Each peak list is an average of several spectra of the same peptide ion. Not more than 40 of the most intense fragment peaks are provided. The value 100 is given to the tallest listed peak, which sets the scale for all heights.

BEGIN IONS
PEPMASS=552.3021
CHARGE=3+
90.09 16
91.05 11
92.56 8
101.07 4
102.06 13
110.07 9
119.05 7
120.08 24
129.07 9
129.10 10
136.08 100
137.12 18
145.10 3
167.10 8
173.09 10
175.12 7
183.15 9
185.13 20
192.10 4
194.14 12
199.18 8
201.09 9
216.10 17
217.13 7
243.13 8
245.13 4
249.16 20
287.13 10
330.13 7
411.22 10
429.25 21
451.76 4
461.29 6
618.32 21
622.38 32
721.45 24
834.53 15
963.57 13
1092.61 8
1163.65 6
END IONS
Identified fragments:
| m/z | ion |
|---|---|
| 136.08 | Imm-Y |
| 622.38 | y5 |
| 120.08 | Imm-F |
| 721.45 | y6 |
| 429.25 | y3 |
| 249.16 | a2 |
| 185.13 | y1 |
| 216.10 | int(TN) |
| 834.53 | y7 |
| 102.06 | Imm-E |
| 963.57 | y8 |
| 194.14 | int(GK[Label:13C(6)15N(2)]) |
| 173.09 | int(AE-CO) |
| 287.13 | int(TNA) |
| 201.09 | int(AE) |
| 1092.61 | y9 |
| 243.13 | int(EL) |
| 330.13 | int(AEE) |
| 217.13 | int(PF-CO) |
| 1163.65 | y10 |
| 245.13 | int(PF) |
Peptide call: IYTNAEELVGK[Label:13C(6)15N(2)]PFR[Label:13C(6)15N(4)] [near certain]
Mods: a heavy SILAC label on K11 and a heavy SILAC label on R14
Intensity explained: 69%
Bond coverage: 8 of 13
Protein match: Outer membrane lipoprotein RcsF (rcsF, P69411)
Protein's organism: Escherichia coli
Residues whose order the peaks leave open: I1-N4, G10-K11, P12-F13

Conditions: The sample material stems from Escherichia coli. MS/MS fragmentation: HCD.